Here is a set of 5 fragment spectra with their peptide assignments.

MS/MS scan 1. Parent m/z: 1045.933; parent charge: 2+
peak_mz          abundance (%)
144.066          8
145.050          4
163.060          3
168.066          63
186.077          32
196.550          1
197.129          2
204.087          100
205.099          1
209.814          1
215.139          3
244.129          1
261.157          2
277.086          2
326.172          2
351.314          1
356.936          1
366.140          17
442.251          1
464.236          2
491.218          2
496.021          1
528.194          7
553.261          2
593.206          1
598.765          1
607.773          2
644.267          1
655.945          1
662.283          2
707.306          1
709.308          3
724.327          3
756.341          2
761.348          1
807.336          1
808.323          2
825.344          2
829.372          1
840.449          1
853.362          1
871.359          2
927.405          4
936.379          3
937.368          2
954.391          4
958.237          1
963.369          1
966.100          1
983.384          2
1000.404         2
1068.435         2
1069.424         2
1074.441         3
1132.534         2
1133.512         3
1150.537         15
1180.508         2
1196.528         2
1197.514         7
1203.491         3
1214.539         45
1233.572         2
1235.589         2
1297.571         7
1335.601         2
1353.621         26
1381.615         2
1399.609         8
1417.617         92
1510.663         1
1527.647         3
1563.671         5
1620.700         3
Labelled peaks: [(261.157, "y2+"), (553.261, "y4+"), (724.327, "y6+"), (871.359, "y7+"), (1000.404, "y8+"), (215.139, "b2+"), (491.218, "b4+"), (662.283, "b6+"), (825.344, "b7+"), (954.391, "b8+"), (1068.435, "b9+"), (244.129, "y2-NH3+"), (707.306, "y6-NH3+"), (853.362, "y7-H2O+"), (983.384, "y8-NH3+"), (197.129, "b2-H2O+"), (326.172, "b3-H2O+"), (644.267, "b6-H2O+"), (761.348, "b7-CH4SO+"), (807.336, "b7-H2O+"), (808.323, "b7-NH3+"), (936.379, "b8-H2O+"), (937.368, "b8-NH3+"), (144.066, "ox HexNAc fragment"), (168.066, "ox HexNAc-2H2O"), (186.077, "ox HexNAc-H2O"), (204.087, "ox HexNAc"), (366.140, "ox HexHexNAc"), (528.194, "ox Hex2HexNAc"), (607.773, "Y0++"), (709.308, "Y1++"), (1214.539, "Y0+"), (1417.617, "Y1+"), (1563.671, "Y1+Fuc+"), (1620.700, "Y2+"), (277.086, "internal-EM(+15.99)")]
Call: LTEM(+15.99)GNYEN(+876.32)K [highly likely, 90%]

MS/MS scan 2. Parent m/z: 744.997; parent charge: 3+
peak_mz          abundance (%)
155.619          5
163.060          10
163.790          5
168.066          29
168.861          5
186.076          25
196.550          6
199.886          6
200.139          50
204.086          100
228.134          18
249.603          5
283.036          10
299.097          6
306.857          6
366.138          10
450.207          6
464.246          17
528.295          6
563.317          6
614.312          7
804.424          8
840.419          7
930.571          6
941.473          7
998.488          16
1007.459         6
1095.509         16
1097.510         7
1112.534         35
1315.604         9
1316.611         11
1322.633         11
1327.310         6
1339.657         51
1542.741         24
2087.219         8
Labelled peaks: [(464.246, "y4+"), (563.317, "y5+"), (840.419, "y7+"), (941.473, "y8+"), (998.488, "y9+"), (1112.534, "y10+"), (228.134, "b2+"), (1095.509, "y10-NH3+"), (200.139, "a2+"), (168.066, "ox HexNAc-2H2O"), (186.076, "ox HexNAc-H2O"), (204.086, "ox HexNAc"), (366.138, "ox HexHexNAc"), (1339.657, "Y0+"), (1542.741, "Y1+")]
Call: NIN(+892.32)GTNYVSTTR isolated at M+1 [highly likely, 90%]

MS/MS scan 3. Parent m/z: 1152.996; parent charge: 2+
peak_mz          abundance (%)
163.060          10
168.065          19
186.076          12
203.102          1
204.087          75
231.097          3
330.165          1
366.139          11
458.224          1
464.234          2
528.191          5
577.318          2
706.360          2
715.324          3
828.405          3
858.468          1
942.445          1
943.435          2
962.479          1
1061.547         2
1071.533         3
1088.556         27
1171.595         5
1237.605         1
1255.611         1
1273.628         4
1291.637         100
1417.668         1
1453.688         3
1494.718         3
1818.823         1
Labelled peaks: [(858.468, "y7+"), (231.097, "b2+"), (330.165, "b3+"), (458.224, "b4+"), (715.324, "b6+"), (828.405, "b7+"), (942.445, "b8+"), (203.102, "a2+"), (168.065, "ox HexNAc-2H2O"), (186.076, "ox HexNAc-H2O"), (204.087, "ox HexNAc"), (366.139, "ox HexHexNAc"), (528.191, "ox Hex2HexNAc"), (1088.556, "Y0+"), (1291.637, "Y1+"), (1494.718, "Y2+"), (1818.823, "Y4+")]
Call: TEVQQELN(+1216.42)K [highly likely, 90%]

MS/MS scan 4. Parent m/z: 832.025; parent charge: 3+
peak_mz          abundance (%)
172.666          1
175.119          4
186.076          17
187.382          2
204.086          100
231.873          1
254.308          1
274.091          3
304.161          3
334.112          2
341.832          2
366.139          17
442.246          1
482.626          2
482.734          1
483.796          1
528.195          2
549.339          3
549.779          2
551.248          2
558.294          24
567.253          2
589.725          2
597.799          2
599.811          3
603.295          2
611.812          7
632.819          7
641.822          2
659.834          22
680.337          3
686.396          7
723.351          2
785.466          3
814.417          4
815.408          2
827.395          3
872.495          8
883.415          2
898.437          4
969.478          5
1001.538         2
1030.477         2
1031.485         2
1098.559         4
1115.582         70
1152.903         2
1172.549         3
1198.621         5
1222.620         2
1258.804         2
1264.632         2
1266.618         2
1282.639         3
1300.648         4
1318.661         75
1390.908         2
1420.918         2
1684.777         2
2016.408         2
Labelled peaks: [(549.339, "y5+"), (686.396, "y6+"), (785.466, "y7+"), (872.495, "y8+"), (1001.538, "y9+"), (567.253, "b5+"), (680.337, "b6+"), (827.395, "b7+"), (898.437, "b8+"), (969.478, "b9+"), (186.076, "ox HexNAc-H2O"), (204.086, "ox HexNAc"), (366.139, "ox HexHexNAc"), (528.195, "ox Hex2HexNAc"), (558.294, "Y0++"), (659.834, "Y1++"), (1115.582, "Y0+"), (1318.661, "Y1+")]
Call: N(+1378.48)ESVHLFAAK [highly likely, 90%]

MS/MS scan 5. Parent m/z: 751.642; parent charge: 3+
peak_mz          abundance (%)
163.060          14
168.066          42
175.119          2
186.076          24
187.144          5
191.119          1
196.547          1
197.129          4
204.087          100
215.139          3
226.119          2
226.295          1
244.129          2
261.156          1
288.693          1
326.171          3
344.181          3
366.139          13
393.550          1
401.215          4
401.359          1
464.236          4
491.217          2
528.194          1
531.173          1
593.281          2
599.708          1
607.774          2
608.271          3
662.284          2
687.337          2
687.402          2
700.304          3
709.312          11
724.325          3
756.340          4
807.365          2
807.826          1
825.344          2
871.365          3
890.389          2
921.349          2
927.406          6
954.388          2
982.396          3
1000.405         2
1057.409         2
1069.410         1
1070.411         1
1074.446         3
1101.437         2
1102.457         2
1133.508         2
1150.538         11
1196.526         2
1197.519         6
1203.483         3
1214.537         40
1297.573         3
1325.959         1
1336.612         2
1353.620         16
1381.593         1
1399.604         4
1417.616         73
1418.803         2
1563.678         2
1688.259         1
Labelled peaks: [(261.156, "y2+"), (724.325, "y6+"), (871.365, "y7+"), (1000.405, "y8+"), (215.139, "b2+"), (344.181, "b3+"), (491.217, "b4+"), (662.284, "b6+"), (825.344, "b7+"), (954.388, "b8+"), (244.129, "y2-NH3+"), (807.365, "y7-CH4SO+"), (982.396, "y8-H2O+"), (197.129, "b2-H2O+"), (326.171, "b3-H2O+"), (890.389, "b8-CH4SO+"), (187.144, "a2+"), (168.066, "ox HexNAc-2H2O"), (186.076, "ox HexNAc-H2O"), (204.087, "ox HexNAc"), (366.139, "ox HexHexNAc"), (528.194, "ox Hex2HexNAc"), (607.774, "Y0++"), (709.312, "Y1++"), (1214.537, "Y0+"), (1417.616, "Y1+"), (1563.678, "Y1+Fuc+"), (608.271, "Y0++ M+1")]
Call: LTEM(+15.99)GNYEN(+1038.38)K [highly likely, 90%]

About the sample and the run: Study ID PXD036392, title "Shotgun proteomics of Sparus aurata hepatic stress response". The sample was taken from Sparus aurata. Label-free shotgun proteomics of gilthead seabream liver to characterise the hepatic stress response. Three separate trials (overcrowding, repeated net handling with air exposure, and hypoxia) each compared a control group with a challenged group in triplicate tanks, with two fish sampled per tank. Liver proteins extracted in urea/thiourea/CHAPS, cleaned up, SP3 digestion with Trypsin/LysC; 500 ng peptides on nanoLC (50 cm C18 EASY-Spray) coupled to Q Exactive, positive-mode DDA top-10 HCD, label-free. Proteins were proteolysed with trypsin. Acquisition instrument: Q Exactive.